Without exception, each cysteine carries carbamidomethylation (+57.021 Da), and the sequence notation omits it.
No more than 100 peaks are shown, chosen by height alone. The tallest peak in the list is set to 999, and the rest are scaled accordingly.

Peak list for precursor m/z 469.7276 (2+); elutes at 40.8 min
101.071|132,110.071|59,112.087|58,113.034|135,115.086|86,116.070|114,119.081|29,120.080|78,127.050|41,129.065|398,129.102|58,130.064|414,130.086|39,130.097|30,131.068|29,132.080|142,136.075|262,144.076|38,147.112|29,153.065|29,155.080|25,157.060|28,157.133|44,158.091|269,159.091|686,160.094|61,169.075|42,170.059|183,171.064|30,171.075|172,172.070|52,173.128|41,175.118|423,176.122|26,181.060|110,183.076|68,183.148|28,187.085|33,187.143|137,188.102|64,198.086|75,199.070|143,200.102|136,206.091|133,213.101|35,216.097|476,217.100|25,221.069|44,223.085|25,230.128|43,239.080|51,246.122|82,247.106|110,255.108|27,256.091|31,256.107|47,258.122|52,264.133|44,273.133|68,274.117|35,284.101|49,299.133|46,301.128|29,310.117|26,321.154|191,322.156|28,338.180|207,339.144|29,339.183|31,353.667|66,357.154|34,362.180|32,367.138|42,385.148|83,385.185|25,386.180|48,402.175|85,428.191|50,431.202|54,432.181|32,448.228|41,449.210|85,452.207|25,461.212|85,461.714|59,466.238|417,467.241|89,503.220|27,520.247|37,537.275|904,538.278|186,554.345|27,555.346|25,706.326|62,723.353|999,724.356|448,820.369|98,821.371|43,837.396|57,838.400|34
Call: TNWAQYR
Posterior probability: 0.99
Mods: none | Calculated monoisotopic mass: 937.4406 Da | Mass error: +0.0 ppm | Matched intensity: 66% | Bonds covered: 6 of 6 | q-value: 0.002 | Neutral mass: 937.441 Da | Peptide ends: one end was not made by the enzyme | Residues whose order the peaks leave open: none
Fragment assignments: 175.118 [y1], 338.180 [y2], 466.238 [y3], 537.275 [y4], 723.353 [y5], 362.180 [y5(2+)], 837.396 [y6], 216.097 [b2], 402.175 [b3], 158.091 [y1-17], 321.154 [y2-17], 448.228 [y3-18], 449.210 [y3-17], 520.247 [y4-17], 706.326 [y5-17], 353.667 [y5-17(2+)], 820.369 [y6-17], 198.086 [b2-18], 199.070 [b2-17], 385.148 [b3-17], 188.102 [a2], 461.212 [precursor-17(2+)], 200.102 [int(AQ)], 230.128 [int(WA-28)], 258.122 [int(WA)], 273.133 [int(NW-28)], 301.128 [int(NW)], 386.180 [int(WAQ)], 101.071 [imm. Q], 112.087 [imm. R-17], 136.075 [imm. Y], 159.091 [imm. W], 160.094 [imm. W 13C], 176.122 [y1 13C], 217.100 [b2 13C], 322.156 [y2-17 13C], 339.183 [y2 13C], 461.714 [precursor-17(2+) 13C], 467.241 [y3 13C], 538.278 [y4 13C], 724.356 [y5 13C], 821.371 [y6-17 13C], 838.400 [y6 13C]

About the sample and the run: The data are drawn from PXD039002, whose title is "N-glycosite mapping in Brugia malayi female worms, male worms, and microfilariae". The material is from Brugia malayi. Sample conditions: material: microfilariae; time: microfilariae; treatment: PNGase F deglycosylation in 18O water; extract: total tryptic peptides (no enrichment). The peptides result from digestion with trypsin. Mass spectrometer Q Exactive, fragmentation HCD.